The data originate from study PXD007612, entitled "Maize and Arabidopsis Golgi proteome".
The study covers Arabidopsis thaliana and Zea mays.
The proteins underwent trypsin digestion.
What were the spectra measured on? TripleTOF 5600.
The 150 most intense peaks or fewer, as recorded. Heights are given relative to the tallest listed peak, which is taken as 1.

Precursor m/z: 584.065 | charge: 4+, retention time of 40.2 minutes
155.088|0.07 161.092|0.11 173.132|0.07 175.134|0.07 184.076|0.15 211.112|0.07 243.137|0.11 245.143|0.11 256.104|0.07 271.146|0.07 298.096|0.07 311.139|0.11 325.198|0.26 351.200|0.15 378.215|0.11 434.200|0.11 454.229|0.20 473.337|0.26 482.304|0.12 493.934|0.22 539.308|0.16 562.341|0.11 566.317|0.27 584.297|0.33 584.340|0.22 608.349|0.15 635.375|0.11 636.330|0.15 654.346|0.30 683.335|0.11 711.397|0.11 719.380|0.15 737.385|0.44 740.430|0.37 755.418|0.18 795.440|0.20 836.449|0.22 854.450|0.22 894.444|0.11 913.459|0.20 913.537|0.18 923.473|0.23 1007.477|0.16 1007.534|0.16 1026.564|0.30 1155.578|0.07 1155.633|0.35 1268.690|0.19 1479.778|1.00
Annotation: 473.337: y4, 711.397: y6 +TH, 913.459: y8 +DS, 1026.564: y9 +L, 1155.633: y10 +E, 1268.690: y11 +L, 1479.778: y13 +PN, 493.934: y13 3+, 482.304: b5, 539.308: b6 +G, 654.346: b7 +D, 755.418: b8 +T, 854.450: b9 +V, 683.335: y12-NH3 2+, 351.200: b4-H2O, 636.330: b7-H2O, 737.385: b8-H2O, 836.449: b9-H2O, 243.137: internal LE, 454.229: internal PNLE
Peptide: PGLTIGDTVPNLELDSTHGKIR
Chance of being right: 90%
Intensity explained: 54%
Bonds covered: 11 of 21
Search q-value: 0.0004
Neutral mass: 2332.231 Da
Residues whose order the peaks leave open: P1-I5, P10-N11, D15-S16, T17-H18, G19-R22